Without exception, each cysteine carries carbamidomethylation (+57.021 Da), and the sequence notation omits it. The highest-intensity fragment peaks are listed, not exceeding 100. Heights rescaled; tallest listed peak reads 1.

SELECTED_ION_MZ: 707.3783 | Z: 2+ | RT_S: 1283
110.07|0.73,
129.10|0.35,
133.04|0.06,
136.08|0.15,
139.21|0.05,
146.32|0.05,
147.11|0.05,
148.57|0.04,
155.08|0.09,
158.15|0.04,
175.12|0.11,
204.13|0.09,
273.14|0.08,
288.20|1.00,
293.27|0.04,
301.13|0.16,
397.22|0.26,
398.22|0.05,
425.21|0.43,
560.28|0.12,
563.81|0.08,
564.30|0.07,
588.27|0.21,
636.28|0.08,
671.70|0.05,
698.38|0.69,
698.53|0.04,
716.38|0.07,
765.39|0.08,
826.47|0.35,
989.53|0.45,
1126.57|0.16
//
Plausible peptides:
1. SSLHYKPTPDLR [firm, 99%]
Theoretical neutral mass: 1412.7412 Da | Precursor error: +0.6 ppm | Share of listed intensity explained: 81% | Bonds covered: 6 of 11 | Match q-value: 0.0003 | Source protein: Adhesion G-protein coupled receptor G1 (ADGRG1, Q9Y653) | Residues: 44-55 | Taxon: Homo sapiens
Explained peaks: 110.07 imm. H, 136.08 imm. Y, 175.12 y1+, 273.14 HY-CO internal, 288.20 y2+, 301.13 HY internal, 397.22 a4+, 398.22 b7-H2O++, 425.21 b4+, 560.28 a5+, 563.81 y9++, 588.27 b5+, 698.38 y6+, 716.38 b6+, 826.47 y7+, 989.53 y8+, 1126.57 b10+

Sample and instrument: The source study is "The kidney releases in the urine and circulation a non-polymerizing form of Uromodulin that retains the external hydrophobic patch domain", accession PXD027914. The sample is from Homo sapiens. Conditions of this sample: material: urine; method: Orbitrap Exploris 480, FAIMS 3 compensation voltages, 180 min gradient. The peptides come from proteins digested with trypsin. MS2 fragmentation method: HCD.